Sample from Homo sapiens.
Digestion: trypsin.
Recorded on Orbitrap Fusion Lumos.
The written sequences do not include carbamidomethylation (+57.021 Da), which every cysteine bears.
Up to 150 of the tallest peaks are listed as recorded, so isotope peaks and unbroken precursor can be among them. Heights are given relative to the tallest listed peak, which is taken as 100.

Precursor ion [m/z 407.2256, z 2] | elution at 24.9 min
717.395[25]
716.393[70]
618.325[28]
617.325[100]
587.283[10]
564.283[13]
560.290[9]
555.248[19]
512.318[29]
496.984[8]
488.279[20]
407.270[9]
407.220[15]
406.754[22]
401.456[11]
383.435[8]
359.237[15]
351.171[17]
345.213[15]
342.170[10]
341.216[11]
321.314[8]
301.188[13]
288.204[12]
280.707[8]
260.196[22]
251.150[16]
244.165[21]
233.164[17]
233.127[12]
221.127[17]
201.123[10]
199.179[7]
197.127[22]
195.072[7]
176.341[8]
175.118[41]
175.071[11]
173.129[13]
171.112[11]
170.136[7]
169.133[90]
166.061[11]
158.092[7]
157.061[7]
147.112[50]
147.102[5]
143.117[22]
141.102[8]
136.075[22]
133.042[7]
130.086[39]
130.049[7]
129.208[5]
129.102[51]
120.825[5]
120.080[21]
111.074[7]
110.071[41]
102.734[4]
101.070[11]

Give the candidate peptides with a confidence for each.
PVEEAIR [firm, 99%]

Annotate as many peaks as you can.
mz,ion
617.33,y5
169.13,a2
716.39,y6
175.12,y1
618.33,y5 isotope
717.40,y6 isotope
197.13,b2
488.28,y4
359.24,y3
288.20,y2
158.09,y1-NH3
170.14,a2 isotope

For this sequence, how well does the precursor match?
m/z (calc) = 407.2269; error = -3.2 ppm.

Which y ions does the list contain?
y1, y2, y3, y4, y5 and y6.

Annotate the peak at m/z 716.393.
m/z: 716.393 | Ion: y6 | Description: the last 6 residues (VEEAIR), charge 1+